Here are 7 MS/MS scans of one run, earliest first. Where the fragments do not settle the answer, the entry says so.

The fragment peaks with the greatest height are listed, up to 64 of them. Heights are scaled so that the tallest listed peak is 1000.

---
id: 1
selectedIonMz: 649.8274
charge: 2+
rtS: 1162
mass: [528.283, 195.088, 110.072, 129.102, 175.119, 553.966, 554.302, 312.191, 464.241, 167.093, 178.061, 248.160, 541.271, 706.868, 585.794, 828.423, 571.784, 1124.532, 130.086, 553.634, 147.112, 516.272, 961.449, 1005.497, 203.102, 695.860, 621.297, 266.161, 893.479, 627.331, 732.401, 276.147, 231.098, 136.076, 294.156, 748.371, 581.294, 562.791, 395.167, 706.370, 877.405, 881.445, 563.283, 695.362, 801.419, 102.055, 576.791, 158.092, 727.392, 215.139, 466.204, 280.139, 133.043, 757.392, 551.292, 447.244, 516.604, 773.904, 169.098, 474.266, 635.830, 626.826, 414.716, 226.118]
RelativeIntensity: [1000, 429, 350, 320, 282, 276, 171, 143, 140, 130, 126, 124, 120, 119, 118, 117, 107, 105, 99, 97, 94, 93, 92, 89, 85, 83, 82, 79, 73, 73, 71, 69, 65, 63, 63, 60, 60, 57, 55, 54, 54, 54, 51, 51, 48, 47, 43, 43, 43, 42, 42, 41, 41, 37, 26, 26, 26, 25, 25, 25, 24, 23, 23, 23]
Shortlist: {"AGDARPQEIADR": 0.90}
Monoisotopic mass: 1297.6375 Da
Share of listed intensity explained: 27%
Neutral mass: 1297.640 Da
Identified fragments: 175.119 (y1), 474.266 (y4), 828.423 (y7), 414.716 (y7²⁺), 528.283 (y9²⁺), 585.794 (y10²⁺), 1124.532 (b11), 158.092 (y1-NH3), 576.791 (y10-H2O²⁺), 102.055 (imm. E)

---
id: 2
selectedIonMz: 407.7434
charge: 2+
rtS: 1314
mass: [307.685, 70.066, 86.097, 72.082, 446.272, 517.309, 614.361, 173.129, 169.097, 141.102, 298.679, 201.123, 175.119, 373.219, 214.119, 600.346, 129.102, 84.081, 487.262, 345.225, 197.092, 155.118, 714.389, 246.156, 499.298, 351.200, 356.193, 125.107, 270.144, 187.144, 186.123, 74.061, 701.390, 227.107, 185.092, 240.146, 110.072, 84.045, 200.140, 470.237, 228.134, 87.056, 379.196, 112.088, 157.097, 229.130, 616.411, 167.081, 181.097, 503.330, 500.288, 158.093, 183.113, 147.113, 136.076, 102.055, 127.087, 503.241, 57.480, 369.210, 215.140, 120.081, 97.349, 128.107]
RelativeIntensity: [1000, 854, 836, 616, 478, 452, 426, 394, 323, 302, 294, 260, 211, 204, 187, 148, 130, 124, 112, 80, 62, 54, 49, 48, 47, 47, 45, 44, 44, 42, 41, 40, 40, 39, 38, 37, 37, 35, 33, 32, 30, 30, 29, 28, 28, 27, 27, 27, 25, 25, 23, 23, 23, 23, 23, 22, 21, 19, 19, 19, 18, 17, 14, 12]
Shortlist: {"LSPATVAR": 0.99}
Monoisotopic mass: 813.4709 Da
Share of listed intensity explained: 80%
Neutral mass: 813.472 Da
Identified fragments: 175.119 (y1), 246.156 (y2), 345.225 (y3), 446.272 (y4), 517.309 (y5), 614.361 (y6), 307.685 (y6²⁺), 701.390 (y7), 351.200 (y7²⁺), 201.123 (b2), 369.210 (b4), 158.093 (y1-NH3), 229.130 (y2-NH3), 499.298 (y5-H2O), 500.288 (y5-NH3), 298.679 (y6-H2O²⁺), 183.113 (b2-H2O), 173.129 (a2), 141.102 (internal PA-CO), 157.097 (internal SP-CO), 167.081 (internal SP-H2O), 169.097 (internal PA), 185.092 (internal SP), 270.144 (internal PAT), 70.066 (imm. P), 72.082 (imm. V), 74.061 (imm. T), 86.097 (imm. L/I), 112.088 (imm. R-NH3)

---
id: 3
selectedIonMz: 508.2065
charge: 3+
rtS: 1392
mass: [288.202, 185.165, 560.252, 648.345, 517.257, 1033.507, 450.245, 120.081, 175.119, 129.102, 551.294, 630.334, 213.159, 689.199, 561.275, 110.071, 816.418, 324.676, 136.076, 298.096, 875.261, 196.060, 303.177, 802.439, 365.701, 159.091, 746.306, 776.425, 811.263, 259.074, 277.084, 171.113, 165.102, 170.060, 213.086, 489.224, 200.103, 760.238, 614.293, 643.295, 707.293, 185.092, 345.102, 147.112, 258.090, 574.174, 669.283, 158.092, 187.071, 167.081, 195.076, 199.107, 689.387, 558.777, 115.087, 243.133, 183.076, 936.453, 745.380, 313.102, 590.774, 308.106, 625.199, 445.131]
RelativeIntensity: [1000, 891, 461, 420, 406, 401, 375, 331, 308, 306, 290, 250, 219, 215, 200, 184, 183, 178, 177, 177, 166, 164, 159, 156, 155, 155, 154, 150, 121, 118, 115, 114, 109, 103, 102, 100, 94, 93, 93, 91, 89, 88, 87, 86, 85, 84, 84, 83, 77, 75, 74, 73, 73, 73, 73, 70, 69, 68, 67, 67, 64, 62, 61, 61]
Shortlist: {"HC[Carbamidomethyl]M[Oxidation]EDADPTFAGR": 0.99}
Monoisotopic mass: 1521.5977 Da
Share of listed intensity explained: 32%
Neutral mass: 1521.598 Da
Identified fragments: 175.119 (y1), 303.177 (y3), 450.245 (y4), 551.294 (y5), 648.345 (y6), 324.676 (y6²⁺), 298.096 (b2), 445.131 (b3), 574.174 (b4), 689.199 (b5), 345.102 (b5²⁺), 760.238 (b6), 875.261 (b7), 158.092 (y1-NH3), 630.334 (y6-H2O), 625.199 (b5-CH4SO), 811.263 (b7-CH4SO), 110.071 (imm. H), 120.081 (imm. F)
Apparently also in the isolation window: VIEM[Oxidation]PC[Carbamidomethyl]SGKTDIR (3+), giving 213.159 (b2), 288.202 (y2), 689.387 (y6), 776.425 (y7), 936.453 (y8), 1033.507 (y9)

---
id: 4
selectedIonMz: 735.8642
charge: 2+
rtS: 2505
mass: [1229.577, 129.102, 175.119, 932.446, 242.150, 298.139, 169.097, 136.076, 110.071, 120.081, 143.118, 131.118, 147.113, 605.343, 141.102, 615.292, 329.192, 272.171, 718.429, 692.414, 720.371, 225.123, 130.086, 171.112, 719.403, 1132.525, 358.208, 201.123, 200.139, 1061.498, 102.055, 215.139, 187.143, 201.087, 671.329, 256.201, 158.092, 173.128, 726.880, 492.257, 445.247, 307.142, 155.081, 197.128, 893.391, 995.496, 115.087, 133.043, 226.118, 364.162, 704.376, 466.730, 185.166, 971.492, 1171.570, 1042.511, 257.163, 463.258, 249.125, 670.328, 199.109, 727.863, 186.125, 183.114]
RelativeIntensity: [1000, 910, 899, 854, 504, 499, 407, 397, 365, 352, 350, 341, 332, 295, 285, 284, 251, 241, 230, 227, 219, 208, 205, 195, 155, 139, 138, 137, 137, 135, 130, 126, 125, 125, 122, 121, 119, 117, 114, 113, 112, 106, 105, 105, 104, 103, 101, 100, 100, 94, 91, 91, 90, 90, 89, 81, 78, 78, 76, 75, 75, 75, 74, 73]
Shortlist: {"IQPAEPDDLYPGR": 0.50, "LQPAEPDDLYPGR": 0.50}
Neutral mass: 1469.714 Da
Identified fragments for the leading candidate: 175.119 (y1), 329.192 (y3), 492.257 (y4), 605.343 (y5), 720.371 (y6), 932.446 (y8), 466.730 (y8²⁺), 1061.498 (y9), 1132.525 (y10), 1229.577 (y11), 615.292 (y11²⁺), 242.150 (b2), 158.092 (y1-NH3), 225.123 (b2-NH3), 298.139 (internal PAE), 102.055 (imm. E), 136.076 (imm. Y)

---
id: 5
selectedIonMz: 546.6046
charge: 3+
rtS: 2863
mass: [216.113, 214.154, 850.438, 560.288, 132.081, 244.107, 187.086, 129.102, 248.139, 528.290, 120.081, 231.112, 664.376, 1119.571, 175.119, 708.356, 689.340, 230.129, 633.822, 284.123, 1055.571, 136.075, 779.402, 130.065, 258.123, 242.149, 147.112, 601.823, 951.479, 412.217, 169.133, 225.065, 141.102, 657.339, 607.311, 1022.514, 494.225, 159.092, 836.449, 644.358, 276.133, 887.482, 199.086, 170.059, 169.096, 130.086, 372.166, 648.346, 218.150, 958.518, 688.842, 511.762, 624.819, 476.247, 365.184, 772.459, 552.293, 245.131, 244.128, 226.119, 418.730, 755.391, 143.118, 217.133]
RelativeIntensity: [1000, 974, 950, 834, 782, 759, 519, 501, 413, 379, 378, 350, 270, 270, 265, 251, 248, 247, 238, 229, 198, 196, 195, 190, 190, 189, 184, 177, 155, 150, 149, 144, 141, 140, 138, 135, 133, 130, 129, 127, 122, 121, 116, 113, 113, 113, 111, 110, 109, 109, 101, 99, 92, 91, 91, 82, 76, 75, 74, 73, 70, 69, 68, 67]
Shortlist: {"GWQFPADKTIEM[Oxidation]AK": 0.99}
Monoisotopic mass: 1636.7919 Da
Share of listed intensity explained: 52%
Neutral mass: 1636.792 Da
Identified fragments: 147.112 (y1), 218.150 (y2), 365.184 (y3), 494.225 (y4), 607.311 (y5), 708.356 (y6), 836.449 (y7), 418.730 (y7²⁺), 951.479 (y8), 476.247 (y8²⁺), 1022.514 (y9), 511.762 (y9²⁺), 1119.571 (y10), 560.288 (y10²⁺), 633.822 (y11²⁺), 244.107 (b2), 372.166 (b3), 129.102 (y1-H2O), 130.086 (y1-NH3), 644.358 (y6-CH4SO), 772.459 (y7-CH4SO), 887.482 (y8-CH4SO), 958.518 (y9-CH4SO), 1055.571 (y10-CH4SO), 528.290 (y10-CH4SO²⁺), 601.823 (y11-CH4SO²⁺), 624.819 (y11-H2O²⁺), 688.842 (y12-H2O²⁺), 689.340 (y12-NH3²⁺), 216.113 (a2), 284.123 (internal PAD), 412.217 (internal PADK), 120.081 (imm. F), 159.092 (imm. W)

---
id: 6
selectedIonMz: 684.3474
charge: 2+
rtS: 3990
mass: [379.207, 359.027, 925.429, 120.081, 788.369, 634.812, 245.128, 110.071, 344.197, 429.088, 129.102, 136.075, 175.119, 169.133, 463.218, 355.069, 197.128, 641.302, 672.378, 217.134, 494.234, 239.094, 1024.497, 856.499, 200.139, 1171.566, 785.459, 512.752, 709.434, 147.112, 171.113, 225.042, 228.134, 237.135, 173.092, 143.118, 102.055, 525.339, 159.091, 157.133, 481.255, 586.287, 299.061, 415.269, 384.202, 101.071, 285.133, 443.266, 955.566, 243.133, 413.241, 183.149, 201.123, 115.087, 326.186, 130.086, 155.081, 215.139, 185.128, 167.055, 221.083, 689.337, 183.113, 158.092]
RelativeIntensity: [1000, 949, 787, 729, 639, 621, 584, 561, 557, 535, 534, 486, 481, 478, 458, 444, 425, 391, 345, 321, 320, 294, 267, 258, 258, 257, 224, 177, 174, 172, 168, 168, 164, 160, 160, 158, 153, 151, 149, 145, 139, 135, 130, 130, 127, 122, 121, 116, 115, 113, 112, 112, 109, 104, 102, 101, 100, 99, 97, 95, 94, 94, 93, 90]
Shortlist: {"VPFVHFFDGFR": 0.99}
Monoisotopic mass: 1366.6822 Da
Share of listed intensity explained: 57%
Neutral mass: 1366.680 Da
Identified fragments: 175.119 (y1), 379.207 (y3), 494.234 (y4), 641.302 (y5), 788.369 (y6), 925.429 (y7), 463.218 (y7²⁺), 1024.497 (y8), 512.752 (y8²⁺), 1171.566 (y9), 586.287 (y9²⁺), 634.812 (y10²⁺), 197.128 (b2), 344.197 (b3), 443.266 (b4), 158.092 (y1-NH3), 326.186 (b3-H2O), 169.133 (a2), 415.269 (a4), 217.134 (internal PF-CO), 237.135 (internal VH), 245.128 (internal PF), 285.133 (internal HF), 384.202 (internal FVH), 481.255 (internal PFVH), 110.071 (imm. H), 120.081 (imm. F)

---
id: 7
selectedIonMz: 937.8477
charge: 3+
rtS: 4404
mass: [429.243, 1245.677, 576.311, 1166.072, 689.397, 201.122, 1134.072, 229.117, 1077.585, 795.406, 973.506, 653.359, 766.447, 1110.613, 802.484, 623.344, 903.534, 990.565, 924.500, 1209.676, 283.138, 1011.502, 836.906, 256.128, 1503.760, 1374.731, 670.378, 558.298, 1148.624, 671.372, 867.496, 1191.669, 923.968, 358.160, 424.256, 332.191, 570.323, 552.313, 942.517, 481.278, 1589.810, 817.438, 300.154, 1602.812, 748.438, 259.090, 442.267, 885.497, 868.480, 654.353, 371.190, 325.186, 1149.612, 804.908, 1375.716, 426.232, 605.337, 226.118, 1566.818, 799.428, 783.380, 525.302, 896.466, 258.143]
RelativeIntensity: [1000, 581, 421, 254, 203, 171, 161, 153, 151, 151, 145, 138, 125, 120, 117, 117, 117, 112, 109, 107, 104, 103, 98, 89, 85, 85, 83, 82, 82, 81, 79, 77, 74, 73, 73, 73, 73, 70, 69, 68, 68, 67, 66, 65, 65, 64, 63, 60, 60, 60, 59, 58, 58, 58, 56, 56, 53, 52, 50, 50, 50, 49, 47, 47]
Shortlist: {"SLLGAGATITGPAVVEEPASSTLLFPGQK": 0.90}
Monoisotopic mass: 2810.5066 Da
Share of listed intensity explained: 72%
Neutral mass: 2810.521 Da
Identified fragments: 332.191 (y3), 429.243 (y4), 576.311 (y5), 689.397 (y6), 802.484 (y7), 903.534 (y8), 990.565 (y9), 1077.585 (y10), 1148.624 (y11), 1245.677 (y12), 623.344 (y12²⁺), 1374.731 (y13), 1503.760 (y14), 1602.812 (y15), 201.122 (b2), 442.267 (b5), 570.323 (b7), 671.372 (b8), 885.497 (b10), 942.517 (b11), 1110.613 (b13), 1209.676 (b14), 1566.818 (b17), 258.143 (y2-NH3), 424.256 (b5-H2O), 481.278 (b6-H2O), 552.313 (b7-H2O), 653.359 (b8-H2O), 766.447 (b9-H2O), 867.496 (b10-H2O), 924.500 (b11-H2O), 1191.669 (b14-H2O), 226.118 (internal GPA), 229.117 (internal VE), 256.128 (internal TGP), 259.090 (internal EE), 283.138 (internal PGQ), 325.186 (internal GPAV), 358.160 (internal VEE)

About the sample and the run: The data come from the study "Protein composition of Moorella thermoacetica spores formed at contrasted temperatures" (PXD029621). Sample from Moorella thermoacetica ATCC 39073. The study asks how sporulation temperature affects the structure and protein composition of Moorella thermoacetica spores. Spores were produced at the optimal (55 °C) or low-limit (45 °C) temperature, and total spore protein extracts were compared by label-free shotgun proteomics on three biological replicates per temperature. Experimental condition: strain: ATCC 39073; material: spores; treatment: sporulation at 55 °C; medium: meat liver agar; extract: total spore protein extract. The digestion used trypsin. Spectra from Exactive Plus, fragmentation method HCD.